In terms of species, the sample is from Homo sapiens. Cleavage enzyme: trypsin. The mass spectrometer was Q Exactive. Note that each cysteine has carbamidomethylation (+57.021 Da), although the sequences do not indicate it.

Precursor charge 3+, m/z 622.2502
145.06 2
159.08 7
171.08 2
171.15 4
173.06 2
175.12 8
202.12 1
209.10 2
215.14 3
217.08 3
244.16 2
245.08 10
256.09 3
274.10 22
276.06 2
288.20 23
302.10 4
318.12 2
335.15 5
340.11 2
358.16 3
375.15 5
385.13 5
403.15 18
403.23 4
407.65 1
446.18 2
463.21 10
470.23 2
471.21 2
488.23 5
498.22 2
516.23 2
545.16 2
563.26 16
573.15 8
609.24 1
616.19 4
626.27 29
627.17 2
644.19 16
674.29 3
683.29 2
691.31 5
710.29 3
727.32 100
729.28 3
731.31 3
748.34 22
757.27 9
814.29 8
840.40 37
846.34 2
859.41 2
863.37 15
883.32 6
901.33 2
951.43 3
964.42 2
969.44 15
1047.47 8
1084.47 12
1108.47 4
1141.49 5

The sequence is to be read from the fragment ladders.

The precursor sits at m/z 622.2502 with charge 3+, so the neutral mass is 1863.729 Da.

From a start of water plus a proton (19.018), the y ions read from the C-terminal end:
y1 175.12: +156.10 = R
y2 288.20: +113.08 = L/I
y3 403.23: +115.03 = D
y4 563.26: +160.03 = C(+57.02)
y5 691.31: +128.05 = Q
y6 748.34: +57.03 = G
y7 863.37: +115.03 = perhaps D
y8 964.42: +101.05 = T
y10 1108.47: +144.05 = tentatively G + S, order unknown
Gap from the last y ion to MH+: 756.27 = a stretch that the mass alone does not identify

The b-ion series, read from the N-terminus, with a start of 1.007 (one proton):
b2 276.06: +275.05 = tentatively C(+57.02) + D, order unknown
b4 573.15: +297.09 = tentatively C(+57.02) + H, order unknown
b5 644.19: +71.04 = A
b6 757.27: +113.08 = L/I
b7 814.29: +57.02 = G
b8 901.33: +87.04 = S

So far the sequence reads [275.05][297.09]ALGST[115.03]GQCDLR, with masses in place of the unread parts. Any L could be I.

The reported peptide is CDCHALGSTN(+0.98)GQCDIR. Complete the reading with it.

275.05: C(+57.02)D, 275.058 by calculation
297.09: C(+57.02)H, 297.090 by calculation
115.03: N(+0.98), 115.027 by calculation
Its calculated mass is 1863.730 Da, and the precursor gives 1863.729.

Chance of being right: 99%
Labelled peaks:
- 175.12: y1
- 288.20: y2
- 403.23: y3
- 202.12: y3^2
- 563.26: y4
- 691.31: y5
- 748.34: y6
- 863.37: y7
- 964.42: y8
- 1108.47: y10
- 276.06: b2
- 573.15: b4
- 644.19: b5
- 757.27: b6
- 814.29: b7
- 407.65: b7^2
- 901.33: b8
- 674.29: y5-NH3
- 731.31: y6-NH3
- 846.34: y7-NH3
- 883.32: b8-H2O
- 545.16: a4
- 616.19: a5
- 729.28: a6
- 256.09: int. TN(+0.98)G-H2O
- 274.10: int. TN(+0.98)G